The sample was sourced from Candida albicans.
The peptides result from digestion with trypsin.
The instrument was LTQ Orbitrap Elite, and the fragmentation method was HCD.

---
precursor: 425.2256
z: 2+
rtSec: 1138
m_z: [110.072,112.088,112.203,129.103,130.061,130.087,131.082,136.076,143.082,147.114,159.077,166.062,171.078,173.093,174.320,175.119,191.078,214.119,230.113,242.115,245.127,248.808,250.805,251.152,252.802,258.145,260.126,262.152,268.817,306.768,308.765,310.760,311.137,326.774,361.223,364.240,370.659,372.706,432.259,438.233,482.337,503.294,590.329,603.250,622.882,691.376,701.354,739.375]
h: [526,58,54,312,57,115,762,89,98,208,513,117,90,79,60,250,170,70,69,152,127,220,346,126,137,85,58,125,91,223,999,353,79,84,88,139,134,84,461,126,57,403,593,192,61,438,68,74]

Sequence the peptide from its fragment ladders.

Precursor: m/z 425.2256; charge: 2+; neutral mass: 848.437 Da.

The y-ion series, read from the C-terminus, with a start of 19.018 (water plus a proton):
y1 175.119: +156.101 = R
y2 262.152: +87.033 = S
y3 361.223: +99.071 = V
y4 432.259: +71.036 = A
y5 503.294: +71.035 = A
y6 590.329: +87.035 = S
y7 691.376: +101.047 = T
MH+ exceeds the last y ion by 158.07, corresponding to a gap (could be A + S, or G + T, in either order)

We read the b series from the N-terminus, starting from a proton (1.007):
b2 159.077: +158.070 = a gap (could be A + S, or G + T, in either order)
b3 260.126: +101.049 = T

From these steps alone: [158.070 Da]TSAAVSR.

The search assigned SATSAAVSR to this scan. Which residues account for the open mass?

158.070 Da is SA, whose residues add up to 158.069.
The whole peptide comes to 848.435 Da, against 848.437 measured.

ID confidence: 0.99
Peak identities: {"175.12": "y1", "262.15": "y2", "361.22": "y3", "432.26": "y4", "503.29": "y5", "590.33": "y6", "691.38": "y7", "159.08": "b2", "260.13": "b3", "245.13": "y2-NH3", "372.71": "y8-H2O++", "242.12": "b3-H2O", "131.08": "a2", "143.08": "internal AA", "173.09": "internal AT", "230.11": "internal SAA", "258.15": "internal AVS", "112.09": "immonium R-NH3"}